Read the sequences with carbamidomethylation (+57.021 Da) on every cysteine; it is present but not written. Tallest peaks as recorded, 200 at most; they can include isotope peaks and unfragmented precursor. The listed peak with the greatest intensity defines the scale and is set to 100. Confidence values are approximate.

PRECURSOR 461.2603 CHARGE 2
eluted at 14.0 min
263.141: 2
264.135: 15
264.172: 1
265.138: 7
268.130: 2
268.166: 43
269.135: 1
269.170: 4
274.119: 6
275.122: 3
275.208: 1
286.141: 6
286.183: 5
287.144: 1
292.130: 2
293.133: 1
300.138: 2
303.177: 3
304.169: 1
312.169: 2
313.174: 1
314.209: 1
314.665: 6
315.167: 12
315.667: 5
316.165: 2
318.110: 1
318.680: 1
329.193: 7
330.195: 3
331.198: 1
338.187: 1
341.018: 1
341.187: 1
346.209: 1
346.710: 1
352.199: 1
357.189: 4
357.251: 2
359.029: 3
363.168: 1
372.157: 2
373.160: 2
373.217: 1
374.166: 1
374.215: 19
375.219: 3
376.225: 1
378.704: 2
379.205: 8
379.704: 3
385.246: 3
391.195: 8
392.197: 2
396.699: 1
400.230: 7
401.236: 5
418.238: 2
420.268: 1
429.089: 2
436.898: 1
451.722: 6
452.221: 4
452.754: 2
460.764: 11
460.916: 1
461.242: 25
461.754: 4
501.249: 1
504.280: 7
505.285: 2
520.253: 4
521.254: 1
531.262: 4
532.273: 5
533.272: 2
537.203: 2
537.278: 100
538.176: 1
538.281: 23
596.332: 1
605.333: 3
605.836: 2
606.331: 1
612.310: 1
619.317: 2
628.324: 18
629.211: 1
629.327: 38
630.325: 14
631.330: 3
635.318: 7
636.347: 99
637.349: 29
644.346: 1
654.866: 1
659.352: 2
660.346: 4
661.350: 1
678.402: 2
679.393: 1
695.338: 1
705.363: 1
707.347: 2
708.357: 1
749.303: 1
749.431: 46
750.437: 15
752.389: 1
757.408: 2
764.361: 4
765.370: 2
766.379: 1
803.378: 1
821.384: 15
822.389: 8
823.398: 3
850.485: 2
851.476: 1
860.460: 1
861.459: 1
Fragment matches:
m/z 303.177: y2 +QR
m/z 374.215: y3 +A
m/z 537.278: y4 +Y
m/z 636.347: y5 +V
m/z 318.680: y5++
m/z 749.431: y6 +I
m/z 850.485: y7 +T
m/z 385.246: b4
m/z 357.189: y3-NH3
m/z 520.253: y4-NH3
m/z 619.317: y5-NH3
m/z 268.166: b3-H2O
m/z 357.251: a4
m/z 263.141: internal-VY
m/z 314.209: internal-TIV
m/z 363.168: internal-YAQ
m/z 376.225: internal-IVY
m/z 269.170: b3-H2O iso1
m/z 375.219: y3 iso1
m/z 521.254: y4-NH3 iso1
m/z 538.281: y4 iso1
m/z 637.349: y5 iso1
m/z 750.437: y6 iso1
Best match: ATIVYAQR, confident
Cleavages seen: 6 of 7; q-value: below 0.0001; Taxon: Myxococcus xanthus; Residues whose order the peaks leave open: Q7-R8
Likely interfering peptide: VGEMISER (2+), giving b3 286.141, y3 391.195, y4 504.280, y5 635.318, y6 764.361, y7 821.384

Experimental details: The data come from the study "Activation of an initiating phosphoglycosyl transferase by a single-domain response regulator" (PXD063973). Sampled organism(s): Myxococcus xanthus DK 1622. Recorded for this sample: strain: DK1622 background; material: cells. enzyme=trypsin. How were the spectra acquired? On Orbitrap Exploris 480, using HCD.